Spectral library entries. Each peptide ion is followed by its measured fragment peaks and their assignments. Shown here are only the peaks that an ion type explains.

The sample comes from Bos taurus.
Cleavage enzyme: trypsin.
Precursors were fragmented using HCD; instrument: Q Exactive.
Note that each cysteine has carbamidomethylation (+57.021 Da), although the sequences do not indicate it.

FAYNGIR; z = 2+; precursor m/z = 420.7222
158.0926[5] [y1-NH3]
175.1191[37] [y1]
191.1184[21] [a2]
219.1128[9] [b2]
288.2033[100] [y2]
345.2253[4] [y3]
459.2691[11] [y4]
622.3303[35] [y5]
676.3437[4] [y6-NH3]
693.3660[23] [y6]
Chance of being right: 0.99

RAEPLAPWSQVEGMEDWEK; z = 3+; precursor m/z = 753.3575
147.1129[21] [y1]
159.0916[36] [Imm-W]
357.1863[8] [b3]
462.2355[9] [y3]
499.2299[9] [internal PWSQ]
567.3229[13] [b5]
610.3629[10] [a6]
618.3270[8] [b11 2+]
638.3624[100] [b6]
702.8466[8] [b13-NH3 2+]
706.3073[10] [y5]
810.8539[7] [y13 2+]
894.3621[34] [y7]
921.4969[20] [b8]
1005.4017[8] [y8-H2O]
1008.5082[10] [b9]
1023.4078[40] [y8]
1122.4744[20] [y9]
1136.5894[18] [b10]
1337.5790[9] [y11]
Chance of being right: 0.99

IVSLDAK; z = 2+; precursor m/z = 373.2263
147.1127[21] [y1]
185.1647[75] [a2]
200.1395[14] [y2-H2O]
201.1233[16] [y2-NH3]
213.1595[16] [b2]
218.1500[38] [y2]
316.1502[22] [y3-NH3]
333.1765[17] [y3]
533.2925[100] [y5]
614.3524[6] [y6-H2O]
632.3615[46] [y6]
Chance of being right: 0.98